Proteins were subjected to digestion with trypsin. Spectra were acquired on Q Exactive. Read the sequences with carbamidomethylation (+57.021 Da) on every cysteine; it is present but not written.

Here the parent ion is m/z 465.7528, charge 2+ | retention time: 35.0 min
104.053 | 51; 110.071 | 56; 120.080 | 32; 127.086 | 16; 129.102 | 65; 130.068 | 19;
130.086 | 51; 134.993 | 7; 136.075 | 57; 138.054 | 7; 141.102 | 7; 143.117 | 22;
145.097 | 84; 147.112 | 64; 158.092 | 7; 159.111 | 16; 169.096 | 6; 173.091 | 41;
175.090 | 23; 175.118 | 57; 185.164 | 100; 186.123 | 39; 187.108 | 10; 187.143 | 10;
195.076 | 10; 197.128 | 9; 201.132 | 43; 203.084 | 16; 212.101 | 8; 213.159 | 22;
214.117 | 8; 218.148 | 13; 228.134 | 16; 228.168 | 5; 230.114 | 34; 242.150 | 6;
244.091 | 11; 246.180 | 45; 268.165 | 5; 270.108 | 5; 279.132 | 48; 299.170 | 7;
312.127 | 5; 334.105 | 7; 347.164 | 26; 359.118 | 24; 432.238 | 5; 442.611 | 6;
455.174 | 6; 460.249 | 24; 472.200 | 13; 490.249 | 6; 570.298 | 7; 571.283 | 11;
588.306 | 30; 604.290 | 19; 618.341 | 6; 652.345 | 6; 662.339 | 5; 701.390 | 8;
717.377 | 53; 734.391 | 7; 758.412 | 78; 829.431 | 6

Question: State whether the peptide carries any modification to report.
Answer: No reportable modification.

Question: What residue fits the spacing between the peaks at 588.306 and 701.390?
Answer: Difference 113.084, in line with leucine or isoleucine (L/I) (residue mass 113.084).

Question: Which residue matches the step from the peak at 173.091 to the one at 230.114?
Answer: The residue matching the gap of 57.023 is glycine (G), residue mass 57.021.

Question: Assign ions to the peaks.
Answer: 145.097 = a2 | 758.412 = y7 | 175.118 = y1 | 173.091 = b2 | 230.114 = b3 | 588.306 = y5 | 347.164 = y3 | 460.249 = y4 | 571.283 = y5-NH3 | 701.390 = y6 | 212.101 = b3-H2O | 299.170 = internal-GLQ | 158.092 = y1-NH3 | 570.298 = y5-H2O | 242.150 = internal-AGL

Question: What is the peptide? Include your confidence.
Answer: {"TAGLQIGDR": "99%"}

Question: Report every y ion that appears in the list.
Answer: y1, y3, y4, y5, y6 and y7.

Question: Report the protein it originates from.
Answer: Zinc metalloprotease (HMPREF9195_01896, A0AA87NKX8, Treponema medium), residues 151 to 159.

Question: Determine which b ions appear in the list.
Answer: b2 and b3.